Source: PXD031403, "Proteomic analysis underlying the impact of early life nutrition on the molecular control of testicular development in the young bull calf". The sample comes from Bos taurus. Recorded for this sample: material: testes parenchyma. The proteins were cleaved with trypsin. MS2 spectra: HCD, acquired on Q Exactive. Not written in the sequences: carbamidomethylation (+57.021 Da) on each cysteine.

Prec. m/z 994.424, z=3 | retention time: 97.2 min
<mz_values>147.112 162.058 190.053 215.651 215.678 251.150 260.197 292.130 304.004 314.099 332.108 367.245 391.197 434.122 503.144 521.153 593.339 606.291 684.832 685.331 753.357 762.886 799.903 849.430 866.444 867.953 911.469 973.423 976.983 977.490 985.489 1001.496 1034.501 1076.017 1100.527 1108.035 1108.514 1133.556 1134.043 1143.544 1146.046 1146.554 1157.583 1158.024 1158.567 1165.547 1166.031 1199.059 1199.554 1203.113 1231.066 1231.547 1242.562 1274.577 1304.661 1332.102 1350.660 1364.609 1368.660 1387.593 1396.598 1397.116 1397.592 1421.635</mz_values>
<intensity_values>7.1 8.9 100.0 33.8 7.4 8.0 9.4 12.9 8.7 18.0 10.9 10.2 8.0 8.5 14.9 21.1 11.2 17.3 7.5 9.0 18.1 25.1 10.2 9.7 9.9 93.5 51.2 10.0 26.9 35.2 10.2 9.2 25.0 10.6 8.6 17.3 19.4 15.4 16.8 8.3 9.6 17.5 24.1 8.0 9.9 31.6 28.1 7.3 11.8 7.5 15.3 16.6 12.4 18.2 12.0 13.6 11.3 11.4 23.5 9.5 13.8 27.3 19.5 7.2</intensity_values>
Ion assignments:
y1 +K	147.112
y2 +L	260.197
y5 +GCE	606.291
y6 +F	753.357
y7 +L	866.444
y9 +NY	1143.544
y11 +PQ	1368.660
y11++	684.832
y12++ +R	762.886
y14++ +PL	867.953
y15++ +S	911.469
y16++ +M	976.983
y17++ +D	1034.501
y18++ +M(ox)	1108.035
y19++ +D	1165.547
y20++ +M	1231.066
y21++ +S	1274.577
y23++ +ED	1396.598
b1 +(ac)-M(ox)	190.053
b3 +ED	434.122
b4 +S	521.153
y11-H2O	1350.660
y18-CH4SO++	1076.017
y20-CH4SO++	1199.059
y23-CH4SO++	1364.609
y23-H2O++	1387.593
b4-H2O	503.144
a1	162.058
internal EDS-H2O	314.099
internal EDS	332.108
internal PLR	367.245
internal NYL	391.197
y11++ isotope	685.331
y16++ isotope	977.490
y20-CH4SO++ isotope	1199.554
Rank 1: (ac)-M(ox)EDSMDM(ox)DMSPLRPQNYLFGCELK, 95%
Modified residues: acetylation on the N-terminus, oxidation on M1 and oxidation on M7 | Calculated mass: 2980.2421 Da